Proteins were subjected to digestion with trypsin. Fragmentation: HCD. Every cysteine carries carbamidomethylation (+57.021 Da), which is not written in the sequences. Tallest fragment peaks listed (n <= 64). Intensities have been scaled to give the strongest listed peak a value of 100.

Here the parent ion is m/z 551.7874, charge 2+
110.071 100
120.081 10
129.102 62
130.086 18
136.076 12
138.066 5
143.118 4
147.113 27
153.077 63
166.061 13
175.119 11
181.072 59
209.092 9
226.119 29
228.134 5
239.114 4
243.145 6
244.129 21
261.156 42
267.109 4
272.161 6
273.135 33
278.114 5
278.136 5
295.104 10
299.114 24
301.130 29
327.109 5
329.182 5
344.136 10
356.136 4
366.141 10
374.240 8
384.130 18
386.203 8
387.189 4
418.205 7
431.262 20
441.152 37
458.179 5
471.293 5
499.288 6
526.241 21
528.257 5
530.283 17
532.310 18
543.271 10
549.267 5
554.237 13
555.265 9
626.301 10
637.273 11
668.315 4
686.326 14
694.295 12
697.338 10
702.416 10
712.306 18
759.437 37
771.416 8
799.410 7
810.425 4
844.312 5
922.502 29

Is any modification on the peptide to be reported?
Yes, carbamylation on the N-terminus.

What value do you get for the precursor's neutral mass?
Evaluating 2 × (m/z − 1.00728) gives 1101.560 Da.

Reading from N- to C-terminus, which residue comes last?
Lysine, written K.

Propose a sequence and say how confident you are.
  (carb)-HYGGLTGLNK, probability 99%

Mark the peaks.
imm. H: 110.07
a1: 153.08
y1-H2O: 129.10
b1: 181.07
y2: 261.16
y8: 759.44
y9: 922.50
y1: 147.11
y2-NH3: 244.13
y4: 431.26
y5: 532.31
y1-NH3: 130.09
imm. Y: 136.08
prec-NH3^2: 543.27
b2: 344.14
y7: 702.42
y3: 374.24
int(TGLN): 386.20
y2-H2O: 243.15
int(GLT): 272.16
int(GGLT): 329.18
int(YGG): 278.11
int(LN): 228.13
b4: 458.18